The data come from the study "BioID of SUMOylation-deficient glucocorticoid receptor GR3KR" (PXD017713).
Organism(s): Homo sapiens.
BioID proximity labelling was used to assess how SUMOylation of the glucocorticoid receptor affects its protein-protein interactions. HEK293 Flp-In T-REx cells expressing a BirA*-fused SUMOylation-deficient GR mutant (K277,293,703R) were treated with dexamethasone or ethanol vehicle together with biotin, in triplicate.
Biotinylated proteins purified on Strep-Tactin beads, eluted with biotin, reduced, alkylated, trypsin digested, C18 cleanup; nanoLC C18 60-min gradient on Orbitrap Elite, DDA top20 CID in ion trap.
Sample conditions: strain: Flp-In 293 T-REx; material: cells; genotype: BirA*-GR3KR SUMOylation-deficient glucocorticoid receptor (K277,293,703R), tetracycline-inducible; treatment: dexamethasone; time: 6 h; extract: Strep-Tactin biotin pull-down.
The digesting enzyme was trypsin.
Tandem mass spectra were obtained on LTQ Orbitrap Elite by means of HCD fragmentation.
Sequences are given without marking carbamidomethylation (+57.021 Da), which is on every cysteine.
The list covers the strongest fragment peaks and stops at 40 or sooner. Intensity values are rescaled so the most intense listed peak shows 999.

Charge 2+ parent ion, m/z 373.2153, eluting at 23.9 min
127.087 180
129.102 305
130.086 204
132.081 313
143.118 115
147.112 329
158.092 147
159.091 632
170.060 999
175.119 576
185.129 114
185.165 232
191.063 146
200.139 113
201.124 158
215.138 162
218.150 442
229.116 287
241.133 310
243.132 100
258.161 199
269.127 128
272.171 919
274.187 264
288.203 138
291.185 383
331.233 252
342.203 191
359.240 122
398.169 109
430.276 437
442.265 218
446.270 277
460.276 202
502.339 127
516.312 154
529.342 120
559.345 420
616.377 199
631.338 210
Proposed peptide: EVASALR
Probability correct: 0.50
Other candidates: DAIASLR (0.25); DLASIAR (0.10); LEGGTLR (0.05)
The fragments do not clearly separate these candidates.
Measured neutral mass: 744.416 Da
Fragment assignments (first sequence): 175.119 is y1; 288.203 is y2; 359.240 is y3; 446.270 is y4; 616.377 is y6; 229.116 is b2; 158.092 is y1-NH3; 201.124 is a2